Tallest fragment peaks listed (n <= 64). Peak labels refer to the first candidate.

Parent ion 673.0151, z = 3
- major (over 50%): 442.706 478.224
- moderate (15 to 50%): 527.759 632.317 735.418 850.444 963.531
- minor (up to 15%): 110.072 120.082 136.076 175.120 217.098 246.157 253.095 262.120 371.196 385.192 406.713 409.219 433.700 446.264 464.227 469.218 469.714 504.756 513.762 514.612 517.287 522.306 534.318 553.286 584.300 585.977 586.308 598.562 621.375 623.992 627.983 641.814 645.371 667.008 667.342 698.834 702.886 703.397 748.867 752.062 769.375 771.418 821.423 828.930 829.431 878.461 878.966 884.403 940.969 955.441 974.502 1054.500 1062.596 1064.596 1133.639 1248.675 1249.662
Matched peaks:
mz,ion
175.120,y1 +R
246.157,y2 +A
409.219,y3 +Y
522.306,y4 +L
621.375,y5 +V
735.418,y6 +N
850.444,y7 +D
963.531,y8 +L
1062.596,y9 +V
1133.639,y10 +A
517.287,b4
632.317,b5 +D
769.375,b6 +H
385.192,b6 2+
884.403,b7 +D
442.706,b7 2+
955.441,b8 +A
478.224,b8 2+
1054.500,b9 +V
527.759,b9 2+
584.300,b10 2+ +L
641.814,b11 2+ +D
698.834,b12 2+ +N
433.700,b7-H2O 2+
469.218,b8-H2O 2+
469.714,b8-NH3 2+
667.008,precursor-H2O 3+
667.342,precursor-NH3 3+
253.095,internal DH
262.120,internal FN
110.072,Imm-H
120.082,Imm-F
136.076,Imm-Y
Proposed peptides:
  RFNVDHDAVLDNVLYAR [99%]
Monoisotopic mass: 2016.0177 Da
Intensity explained: 74%
Backbone bonds with an ion: 13 of 16
From protein: Meiotic recombination protein DMC1/LIM15 homolog (DMC1, Q14565)

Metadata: The sample under study is from Homo sapiens. The fragments were produced by HCD.